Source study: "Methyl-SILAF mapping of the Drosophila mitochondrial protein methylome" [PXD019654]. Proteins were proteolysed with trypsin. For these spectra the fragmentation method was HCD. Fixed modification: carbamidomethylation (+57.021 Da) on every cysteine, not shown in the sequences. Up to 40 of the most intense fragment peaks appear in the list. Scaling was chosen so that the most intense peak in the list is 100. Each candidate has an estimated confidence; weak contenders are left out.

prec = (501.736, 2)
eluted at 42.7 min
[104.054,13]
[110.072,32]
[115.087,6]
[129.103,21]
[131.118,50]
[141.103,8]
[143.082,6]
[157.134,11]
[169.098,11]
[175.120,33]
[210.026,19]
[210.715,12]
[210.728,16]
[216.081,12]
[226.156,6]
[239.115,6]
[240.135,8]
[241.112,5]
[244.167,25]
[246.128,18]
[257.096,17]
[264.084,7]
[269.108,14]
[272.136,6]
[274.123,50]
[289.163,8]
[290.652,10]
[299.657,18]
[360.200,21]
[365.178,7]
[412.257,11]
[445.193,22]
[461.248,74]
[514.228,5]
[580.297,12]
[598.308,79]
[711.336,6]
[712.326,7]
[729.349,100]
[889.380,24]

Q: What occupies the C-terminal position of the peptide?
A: Arginine, i.e. R.

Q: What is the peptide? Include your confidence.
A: LCMHTANR
Assignment confidence: almost certain, 99%

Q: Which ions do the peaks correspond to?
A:
mz,ion
729.349,y6
598.308,y5
461.248,y4
274.123,b2
175.120,y1
110.072,Imm-H
889.380,y7
445.193,y7^2
360.200,y3
246.128,a2
299.657,y5^2
269.108,internal MH
104.054,Imm-M
580.297,y5-18
290.652,y5-18^2
289.163,y2
712.326,y6-17
365.178,y6^2
272.136,y2-17
711.336,y6-18
239.115,internal HT
241.112,internal MH-28

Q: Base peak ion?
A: Assignment for m/z 729.349: y6, i.e. the last 6 residues (MHTANR), charge 1+.

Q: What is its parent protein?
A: acetyl-CoA C-acyltransferase (Mtpbeta, O77466), residues 428 to 435.